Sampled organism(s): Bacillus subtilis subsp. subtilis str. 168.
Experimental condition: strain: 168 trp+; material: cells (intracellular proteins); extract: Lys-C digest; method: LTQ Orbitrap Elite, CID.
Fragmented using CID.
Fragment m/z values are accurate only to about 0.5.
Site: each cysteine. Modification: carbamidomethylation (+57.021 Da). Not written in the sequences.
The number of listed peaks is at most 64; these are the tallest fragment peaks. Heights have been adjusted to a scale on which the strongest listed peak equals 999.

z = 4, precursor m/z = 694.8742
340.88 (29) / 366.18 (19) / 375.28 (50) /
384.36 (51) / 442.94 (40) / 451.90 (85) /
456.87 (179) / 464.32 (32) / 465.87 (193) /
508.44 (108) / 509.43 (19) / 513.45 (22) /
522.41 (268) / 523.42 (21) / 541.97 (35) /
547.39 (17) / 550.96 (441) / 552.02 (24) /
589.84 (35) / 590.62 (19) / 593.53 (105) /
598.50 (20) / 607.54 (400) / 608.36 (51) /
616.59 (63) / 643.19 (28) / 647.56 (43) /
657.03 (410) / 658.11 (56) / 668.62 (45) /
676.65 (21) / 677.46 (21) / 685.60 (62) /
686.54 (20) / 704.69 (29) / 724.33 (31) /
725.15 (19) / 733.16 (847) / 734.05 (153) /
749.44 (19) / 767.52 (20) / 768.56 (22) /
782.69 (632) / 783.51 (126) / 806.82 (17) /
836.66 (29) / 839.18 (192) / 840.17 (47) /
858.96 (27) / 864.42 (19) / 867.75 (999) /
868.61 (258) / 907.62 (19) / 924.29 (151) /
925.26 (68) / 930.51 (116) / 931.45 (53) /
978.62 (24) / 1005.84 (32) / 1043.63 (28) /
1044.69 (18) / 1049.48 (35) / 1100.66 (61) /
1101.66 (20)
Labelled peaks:
y17^2: 867.75
y14^2: 733.16
y15^2: 782.69
b10^2: 550.96
b12^2: 657.03
b11^2: 607.54
b9^2 or y15^3: 522.41
b8^2: 465.87
y16^2: 839.18
y18^2: 924.29
b8: 930.51
b5: 593.53
b13^2: 685.60
b10: 1100.66
b8 13C: 931.45
b4: 464.32
y19^2: 1005.84
y13^2: 704.69
y7: 836.66
b9: 1043.63
y9: 978.62
b10 13C: 1101.66
b9 13C: 1044.69
Candidates, best first:
- RLGHESSYIGIVGNDEAAAHLLNVLK (secure, 99%)
PTMs: none
Chemical formula: C122H198N36O38
Residues the ladder does not order: R1-H4, N14-A17, H20-K26